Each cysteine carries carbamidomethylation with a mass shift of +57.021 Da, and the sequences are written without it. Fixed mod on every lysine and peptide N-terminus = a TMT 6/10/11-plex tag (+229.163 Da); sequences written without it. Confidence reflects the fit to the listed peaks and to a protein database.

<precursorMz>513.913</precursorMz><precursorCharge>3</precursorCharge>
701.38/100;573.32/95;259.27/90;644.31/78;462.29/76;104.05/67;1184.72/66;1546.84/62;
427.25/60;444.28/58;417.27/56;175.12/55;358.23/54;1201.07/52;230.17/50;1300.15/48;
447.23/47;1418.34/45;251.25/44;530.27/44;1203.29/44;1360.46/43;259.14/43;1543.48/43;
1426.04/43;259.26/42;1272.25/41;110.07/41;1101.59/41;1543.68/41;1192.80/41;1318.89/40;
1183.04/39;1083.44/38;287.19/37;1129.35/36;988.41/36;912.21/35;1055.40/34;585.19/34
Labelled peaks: {"b6": 701.38, "b4": 573.32, "M immonium": 104.05, "b3-H2O": 427.25, "a3": 417.27, "y1": 175.12, "b2": 358.23, "cleaved tag": 230.17, "y4": 447.23, "y2-NH3": 259.14, "b1": 287.19}
Assignment: GASQAGM(ox)NMGNTR
Confidence: possible, 55%
Other possibilities: GASQAGMNM(ox)GNTR - possible, 45%
The peaks do not settle the modification site.
From protein: Transgelin (MGAL_10B074503, A0A8B6CWL2); Position in protein: 177-189; Precursor neutral mass: 1538.717 Da

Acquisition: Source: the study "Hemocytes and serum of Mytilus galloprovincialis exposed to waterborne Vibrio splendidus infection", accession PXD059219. Taxonomy: Mytilus galloprovincialis. Sample conditions: run type: fraction series; material: hemocytes; tmt mix: 5 control and 5 Vibrio splendidus infected pools; fraction: high pH fraction 4. Proteolytic enzyme: trypsin. Acquisition instrument: LTQ Orbitrap Elite.